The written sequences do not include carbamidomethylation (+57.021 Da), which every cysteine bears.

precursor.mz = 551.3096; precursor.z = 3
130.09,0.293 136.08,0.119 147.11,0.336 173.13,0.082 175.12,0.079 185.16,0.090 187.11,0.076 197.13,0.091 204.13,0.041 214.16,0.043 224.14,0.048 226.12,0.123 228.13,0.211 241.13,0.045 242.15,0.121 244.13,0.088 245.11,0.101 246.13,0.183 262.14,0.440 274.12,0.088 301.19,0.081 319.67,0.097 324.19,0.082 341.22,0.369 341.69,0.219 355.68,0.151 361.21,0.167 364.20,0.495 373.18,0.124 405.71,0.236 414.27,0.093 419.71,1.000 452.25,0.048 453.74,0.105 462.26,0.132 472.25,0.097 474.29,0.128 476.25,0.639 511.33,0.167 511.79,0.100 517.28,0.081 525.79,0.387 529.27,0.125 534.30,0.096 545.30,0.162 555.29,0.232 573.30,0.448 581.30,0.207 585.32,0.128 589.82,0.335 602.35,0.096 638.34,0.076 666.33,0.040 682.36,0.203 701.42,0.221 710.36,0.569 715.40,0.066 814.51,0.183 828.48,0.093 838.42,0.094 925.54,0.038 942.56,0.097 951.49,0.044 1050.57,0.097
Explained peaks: y_1 +K at 147.11 | y_2 +D at 262.14 | y_3 +V at 361.21 | y_4 +L at 474.29 | y_5 +Q at 602.35 | y_6 +V at 701.42 | y_7 +L at 814.51 | y_8 +Q at 942.56 | b_3 +TRD at 373.18 | b_4 +V at 472.25 | b_5 +T at 573.30 | b_6 +H at 710.36 | b_6²⁺ at 355.68 | b_7 +Q at 838.42 | b_7²⁺ at 419.71 | b_8 +L at 951.49 | b_8²⁺ at 476.25 | b_9 +V at 1050.57 | b_9²⁺ at 525.79 | b_10²⁺ +Q at 589.82 | y_1-NH3 at 130.09 | y_2-H2O at 244.13 | y_2-NH3 at 245.11 | y_5-NH3 at 585.32 | y_8-NH3 at 925.54 | b_2-NH3 at 241.13 | b_5-H2O at 555.29 | b_9-NH3²⁺ at 517.28 | b_10-NH3²⁺ at 581.30 | a_6 at 682.36 | p-H2O³⁺ at 545.30 | internal-QL-CO at 214.16 | internal-VQ at 228.13 | internal-QL at 242.15 | internal-QLV at 341.22
What it could be:
#1 TRDVTHQLVQLVDK (0.99)
Modifications: none
Elemental formula: C71H122N22O23
Calculated monoisotopic mass: 1650.9053 Da
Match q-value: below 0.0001
Order not shown by the fragments: T1-D3

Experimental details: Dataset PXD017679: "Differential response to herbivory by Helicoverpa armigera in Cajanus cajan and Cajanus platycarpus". In terms of species, the sample is from Cajanus cajan. Recorded for this sample: material: leaf. The proteins underwent trypsin digestion. The data come from Q Exactive HF.